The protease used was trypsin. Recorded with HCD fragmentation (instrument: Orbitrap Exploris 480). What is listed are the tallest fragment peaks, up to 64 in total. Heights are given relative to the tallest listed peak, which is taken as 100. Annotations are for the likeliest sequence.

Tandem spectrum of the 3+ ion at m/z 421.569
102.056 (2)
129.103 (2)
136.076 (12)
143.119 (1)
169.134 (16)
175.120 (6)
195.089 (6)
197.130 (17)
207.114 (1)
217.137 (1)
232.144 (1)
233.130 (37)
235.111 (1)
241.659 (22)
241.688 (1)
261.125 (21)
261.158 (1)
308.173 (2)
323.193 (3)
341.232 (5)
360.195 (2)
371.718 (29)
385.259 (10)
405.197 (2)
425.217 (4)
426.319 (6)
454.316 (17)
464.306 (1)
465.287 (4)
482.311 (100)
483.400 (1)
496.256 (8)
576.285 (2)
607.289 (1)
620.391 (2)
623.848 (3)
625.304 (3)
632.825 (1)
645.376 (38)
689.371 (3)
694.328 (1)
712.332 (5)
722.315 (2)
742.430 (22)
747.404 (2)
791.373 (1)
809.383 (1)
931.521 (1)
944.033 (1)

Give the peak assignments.
175.120	y1 +R
425.217	y3 +SY
496.256	y4 +A
625.304	y5 +E
712.332	y6 +S
809.383	y7 +P
405.197	y7 2+
341.232	b3 +RLA
454.316	b4 +L
607.289	y5-H2O
694.328	y6-H2O
791.373	y7-H2O
620.391	b6-H2O
426.319	a4
102.056	E immonium
136.076	Y immonium

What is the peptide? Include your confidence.
RLALPSEASYR
How sure: 0.99
Probable second peptide in the scan: VPYPPLR, 2+, precursor 421.25. Ions: b2 197.130, b3 360.195, y3 385.259, y4 482.311, y5 645.376, y6 742.430